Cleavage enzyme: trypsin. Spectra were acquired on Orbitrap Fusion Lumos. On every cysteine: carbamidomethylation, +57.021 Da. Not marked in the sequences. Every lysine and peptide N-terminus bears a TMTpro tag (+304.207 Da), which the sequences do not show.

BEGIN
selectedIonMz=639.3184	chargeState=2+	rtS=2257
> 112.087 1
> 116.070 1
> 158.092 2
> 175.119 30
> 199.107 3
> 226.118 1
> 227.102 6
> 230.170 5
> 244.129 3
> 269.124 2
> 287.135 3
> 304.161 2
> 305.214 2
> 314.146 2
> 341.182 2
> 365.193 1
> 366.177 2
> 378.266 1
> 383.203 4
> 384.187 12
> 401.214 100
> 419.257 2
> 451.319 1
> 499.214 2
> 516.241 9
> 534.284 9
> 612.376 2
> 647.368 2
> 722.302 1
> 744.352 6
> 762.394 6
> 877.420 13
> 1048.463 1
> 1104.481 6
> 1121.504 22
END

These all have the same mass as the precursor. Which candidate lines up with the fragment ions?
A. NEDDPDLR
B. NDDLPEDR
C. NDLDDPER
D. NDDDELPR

Answer: C, NDLDDPER. Counting the matched b and y ions gives 2 for A, 6 for B, 10 for C and 4 for D.

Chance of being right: 0.99
Ion assignments:
- 401.214: y3
- 175.119: y1
- 877.420: b5
- 384.187: y3-NH3
- 516.241: y4
- 534.284: b2
- 744.352: y6
- 227.102: internal PE
- 762.394: b4
- 383.203: y3-H2O
- 199.107: internal PE-CO
- 287.135: y2-NH3
- 158.092: y1-NH3
- 419.257: b1
- 304.161: y2
- 305.214: whole tag
- 647.368: b3
- 499.214: y4-NH3
- 112.087: Imm-R-NH3